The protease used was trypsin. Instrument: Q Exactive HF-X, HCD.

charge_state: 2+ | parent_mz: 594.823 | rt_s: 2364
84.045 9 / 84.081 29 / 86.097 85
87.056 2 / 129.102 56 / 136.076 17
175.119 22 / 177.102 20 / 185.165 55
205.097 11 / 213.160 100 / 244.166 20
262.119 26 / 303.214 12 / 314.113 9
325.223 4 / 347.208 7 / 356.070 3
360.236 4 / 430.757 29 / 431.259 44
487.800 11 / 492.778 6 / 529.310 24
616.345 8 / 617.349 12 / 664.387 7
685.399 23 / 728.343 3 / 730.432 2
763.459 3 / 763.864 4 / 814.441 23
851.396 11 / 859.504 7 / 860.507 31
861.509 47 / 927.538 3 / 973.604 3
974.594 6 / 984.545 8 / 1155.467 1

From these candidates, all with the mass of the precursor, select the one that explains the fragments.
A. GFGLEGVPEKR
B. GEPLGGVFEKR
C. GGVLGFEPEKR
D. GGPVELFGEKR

A: GFGLEGVPEKR. b and y ions with a match: 9 for A, 2 for B, 3 for C and 2 for D.

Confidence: 99%
Annotated peaks:
imm. L/I 86.097
imm. K-NH3 84.081
b3 262.119
y4 529.310
y6 685.399
y7 814.441
y1 175.119
a2 177.102
y2 303.214
b2 205.097
imm. E-H2O 84.045
y9 984.545
y9^2 492.778